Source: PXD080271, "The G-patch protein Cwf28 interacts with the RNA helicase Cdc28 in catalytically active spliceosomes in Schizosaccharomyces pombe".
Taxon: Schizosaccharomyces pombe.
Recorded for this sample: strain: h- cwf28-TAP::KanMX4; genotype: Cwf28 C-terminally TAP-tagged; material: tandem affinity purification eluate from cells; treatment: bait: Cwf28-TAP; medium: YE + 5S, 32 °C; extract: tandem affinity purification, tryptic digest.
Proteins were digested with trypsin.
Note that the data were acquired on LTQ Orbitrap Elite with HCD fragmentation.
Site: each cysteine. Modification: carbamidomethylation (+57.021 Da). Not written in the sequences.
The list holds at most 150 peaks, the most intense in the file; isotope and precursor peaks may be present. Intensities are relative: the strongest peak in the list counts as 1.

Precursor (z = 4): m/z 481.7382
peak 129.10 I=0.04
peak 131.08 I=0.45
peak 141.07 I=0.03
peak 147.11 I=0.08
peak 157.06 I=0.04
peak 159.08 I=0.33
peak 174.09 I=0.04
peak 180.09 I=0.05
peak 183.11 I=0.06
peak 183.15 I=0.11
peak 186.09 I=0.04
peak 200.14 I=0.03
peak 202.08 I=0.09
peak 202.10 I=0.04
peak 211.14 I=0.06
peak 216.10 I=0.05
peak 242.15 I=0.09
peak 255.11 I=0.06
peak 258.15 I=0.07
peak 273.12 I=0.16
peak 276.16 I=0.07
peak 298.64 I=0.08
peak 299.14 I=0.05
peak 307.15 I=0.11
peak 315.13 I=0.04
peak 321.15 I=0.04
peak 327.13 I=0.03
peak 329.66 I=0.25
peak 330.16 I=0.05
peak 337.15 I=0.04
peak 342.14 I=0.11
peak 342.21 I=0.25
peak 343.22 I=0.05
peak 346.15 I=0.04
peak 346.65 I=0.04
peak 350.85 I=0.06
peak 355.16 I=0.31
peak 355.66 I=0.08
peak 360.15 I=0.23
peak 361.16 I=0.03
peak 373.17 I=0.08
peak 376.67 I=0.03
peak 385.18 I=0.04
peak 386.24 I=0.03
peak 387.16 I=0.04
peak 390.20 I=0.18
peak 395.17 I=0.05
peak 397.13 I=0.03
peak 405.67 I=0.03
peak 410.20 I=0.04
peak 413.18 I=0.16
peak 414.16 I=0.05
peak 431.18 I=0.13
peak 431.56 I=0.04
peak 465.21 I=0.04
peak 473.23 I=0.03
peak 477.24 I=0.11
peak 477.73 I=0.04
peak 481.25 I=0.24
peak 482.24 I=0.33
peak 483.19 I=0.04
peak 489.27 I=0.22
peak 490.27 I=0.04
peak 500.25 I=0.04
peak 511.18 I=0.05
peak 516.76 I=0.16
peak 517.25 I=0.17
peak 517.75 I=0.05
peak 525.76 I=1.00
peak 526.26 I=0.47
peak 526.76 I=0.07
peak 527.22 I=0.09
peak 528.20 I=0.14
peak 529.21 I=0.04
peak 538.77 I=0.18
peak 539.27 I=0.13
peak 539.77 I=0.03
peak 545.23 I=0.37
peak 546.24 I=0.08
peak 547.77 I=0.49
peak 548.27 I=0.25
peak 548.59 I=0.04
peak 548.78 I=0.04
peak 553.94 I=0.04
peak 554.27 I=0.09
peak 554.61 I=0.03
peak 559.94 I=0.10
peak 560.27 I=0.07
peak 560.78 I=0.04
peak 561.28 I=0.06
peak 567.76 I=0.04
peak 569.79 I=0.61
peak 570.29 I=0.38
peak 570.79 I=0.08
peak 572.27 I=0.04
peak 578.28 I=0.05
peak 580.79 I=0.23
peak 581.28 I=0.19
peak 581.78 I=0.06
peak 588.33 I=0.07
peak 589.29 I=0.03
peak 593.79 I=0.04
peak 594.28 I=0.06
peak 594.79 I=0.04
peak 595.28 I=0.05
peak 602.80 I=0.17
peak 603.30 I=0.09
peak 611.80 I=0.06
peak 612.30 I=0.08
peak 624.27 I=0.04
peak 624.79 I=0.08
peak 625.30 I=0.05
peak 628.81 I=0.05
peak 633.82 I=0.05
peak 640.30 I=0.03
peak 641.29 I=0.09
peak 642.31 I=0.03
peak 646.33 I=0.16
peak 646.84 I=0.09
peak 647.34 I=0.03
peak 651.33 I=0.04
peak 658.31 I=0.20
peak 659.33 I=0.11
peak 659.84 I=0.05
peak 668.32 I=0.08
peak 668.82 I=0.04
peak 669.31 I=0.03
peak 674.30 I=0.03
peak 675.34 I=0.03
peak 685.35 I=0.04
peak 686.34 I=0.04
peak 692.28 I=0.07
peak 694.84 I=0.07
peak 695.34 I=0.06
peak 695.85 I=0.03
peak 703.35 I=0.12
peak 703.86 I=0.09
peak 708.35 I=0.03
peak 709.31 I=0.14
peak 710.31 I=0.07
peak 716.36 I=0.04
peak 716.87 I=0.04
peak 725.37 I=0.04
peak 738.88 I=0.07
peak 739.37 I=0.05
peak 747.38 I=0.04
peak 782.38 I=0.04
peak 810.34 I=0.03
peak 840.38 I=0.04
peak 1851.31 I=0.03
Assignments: no ion series assigned
Call: no reliable match
Measured neutral mass: 1922.924 Da